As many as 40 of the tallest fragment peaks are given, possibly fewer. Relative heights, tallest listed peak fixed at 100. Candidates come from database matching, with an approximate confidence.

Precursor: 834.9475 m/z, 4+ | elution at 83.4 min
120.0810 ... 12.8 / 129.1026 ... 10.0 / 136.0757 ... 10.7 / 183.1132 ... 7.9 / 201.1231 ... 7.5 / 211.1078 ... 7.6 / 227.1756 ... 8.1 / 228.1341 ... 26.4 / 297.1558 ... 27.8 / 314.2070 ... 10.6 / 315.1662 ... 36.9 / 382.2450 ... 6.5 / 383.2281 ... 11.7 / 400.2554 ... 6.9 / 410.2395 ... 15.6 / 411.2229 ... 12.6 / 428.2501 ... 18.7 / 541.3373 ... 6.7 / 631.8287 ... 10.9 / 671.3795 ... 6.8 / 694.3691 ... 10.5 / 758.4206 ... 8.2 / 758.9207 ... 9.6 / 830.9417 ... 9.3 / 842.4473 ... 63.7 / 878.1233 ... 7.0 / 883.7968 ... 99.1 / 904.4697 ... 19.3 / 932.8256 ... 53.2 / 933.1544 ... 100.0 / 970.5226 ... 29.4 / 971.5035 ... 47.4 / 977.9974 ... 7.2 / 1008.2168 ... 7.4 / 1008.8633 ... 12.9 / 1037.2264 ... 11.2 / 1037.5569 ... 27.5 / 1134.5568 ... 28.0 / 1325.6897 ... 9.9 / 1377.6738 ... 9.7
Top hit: LNSLLFPPARPDQVQGLIDKYEPSGINAQR
Confidence: strong
Molecular formula: C149H238N42O45; Matched intensity: 86%; Bond coverage: 11 of 29; Neutral mass: 3335.761 Da; Residues whose order the peaks leave open: L1-N2, P7-Q15, G16-I18, P23-R30
Fragment assignments: {"imm. F": 120.0810, "imm. Y": 136.0757, "internal SL-H2O": 183.1132, "internal SL": 201.1231, "b2-NH3": 211.1078, "internal LL": 227.1756, "b2": 228.1341, "b3-H2O": 297.1558, "internal SLL": 314.2070, "b3": 315.1662, "a4": 400.2554, "b4-H2O": 410.2395, "b4-NH3": 411.2229, "b4": 428.2501, "b5": 541.3373, "y11 2+": 631.8287, "b6-NH3": 671.3795, "y15 2+": 830.9417, "y8": 842.4473, "y24 3+": 883.7968, "y25 3+": 932.8256, "y25 3+ M+1": 933.1544, "y26 3+": 970.5226, "y9": 971.5035, "y27 3+": 1008.2168, "y28 3+": 1037.2264, "y28 3+ M+1": 1037.5569, "y10": 1134.5568, "y12": 1377.6738}

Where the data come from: Organism of origin: Homo sapiens. Conditions of this sample: extract: whole proteome; method: triplex SILAC (light/medium/heavy), basic reversed-phase fractionation, Q Exactive; silac mix: light DMSO, medium lenalidomide 1 uM, heavy lenalidomide 10 uM; fraction: 03. enzyme=trypsin. Fragmented using HCD.